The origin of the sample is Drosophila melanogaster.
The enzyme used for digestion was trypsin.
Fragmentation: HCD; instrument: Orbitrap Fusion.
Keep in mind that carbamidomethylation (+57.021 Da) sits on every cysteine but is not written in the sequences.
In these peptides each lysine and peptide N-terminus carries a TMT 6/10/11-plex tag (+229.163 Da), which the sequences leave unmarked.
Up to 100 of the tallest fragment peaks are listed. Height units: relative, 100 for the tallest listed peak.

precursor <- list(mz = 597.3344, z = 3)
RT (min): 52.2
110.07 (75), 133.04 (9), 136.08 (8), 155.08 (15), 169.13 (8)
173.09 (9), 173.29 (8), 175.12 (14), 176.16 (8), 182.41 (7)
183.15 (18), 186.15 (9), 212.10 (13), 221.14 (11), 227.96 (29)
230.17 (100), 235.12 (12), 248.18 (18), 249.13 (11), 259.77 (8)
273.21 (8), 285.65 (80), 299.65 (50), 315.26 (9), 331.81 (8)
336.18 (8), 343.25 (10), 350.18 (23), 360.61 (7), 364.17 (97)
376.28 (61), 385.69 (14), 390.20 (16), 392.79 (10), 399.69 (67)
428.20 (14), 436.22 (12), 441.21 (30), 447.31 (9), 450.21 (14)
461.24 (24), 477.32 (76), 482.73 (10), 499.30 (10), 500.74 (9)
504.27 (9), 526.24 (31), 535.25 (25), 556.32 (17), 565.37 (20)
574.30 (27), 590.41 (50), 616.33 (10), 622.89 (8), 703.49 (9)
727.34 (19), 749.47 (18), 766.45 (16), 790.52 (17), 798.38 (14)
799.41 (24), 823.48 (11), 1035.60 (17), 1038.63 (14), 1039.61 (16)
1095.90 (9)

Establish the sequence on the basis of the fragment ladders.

In neutral form, the 3+ precursor at m/z 597.3344 has a mass of 1788.981 Da.

In the y series, reading runs from the C-terminus and begins at water plus a proton (19.018):
y1 376.28: +357.26 = K(+229.16)
y2 477.32: +101.04 = T
y3 590.41: +113.09 = L/I
y4 703.49: +113.08 = L/I
y5 790.52: +87.03 = S
Gap from the last y ion to MH+: 999.47 = a gap, not read here

b series, N-terminal residue first, counted from a proton (1.007):
b1 390.20: +389.19 = C(+57.02) with the terminal +229.16
b2 461.24: +71.04 = A
b4 727.34: +266.10 = perhaps E + H (order unknown)
b5 798.38: +71.04 = A

Joining the ladders at b 798.38 and y 790.52: 202.10 = perhaps A + M, or T + T (order unknown)

Result: CA{266.10}A{202.10}SLLTK, incomplete where a mass is shown. I and L are not distinguished.

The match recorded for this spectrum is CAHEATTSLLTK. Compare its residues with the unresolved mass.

HE accounts for the 266.10 gap (calc. 266.102).
TT accounts for the 202.10 gap (calc. 202.095).
Peptide mass: 1788.981 Da (calculated).

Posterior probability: 0.99
Annotated peaks: 110.07 is Imm-H | 133.04 is Imm-C(cam) | 155.08 is int AT-H2O | 173.09 is int AT | 230.17 is intact tag | 299.65 is b3++ | 364.17 is b4++ | 376.28 is y1+ | 390.20 is b1+ | 399.69 is b5++ | 441.21 is b6-H2O++ | 450.21 is b6++ | 461.24 is b2+ | 477.32 is y2+ | 500.74 is b7++ | 535.25 is b8-H2O++ | 590.41 is y3+ | 703.49 is y4+ | 727.34 is b4+ | 790.52 is y5+ | 798.38 is b5+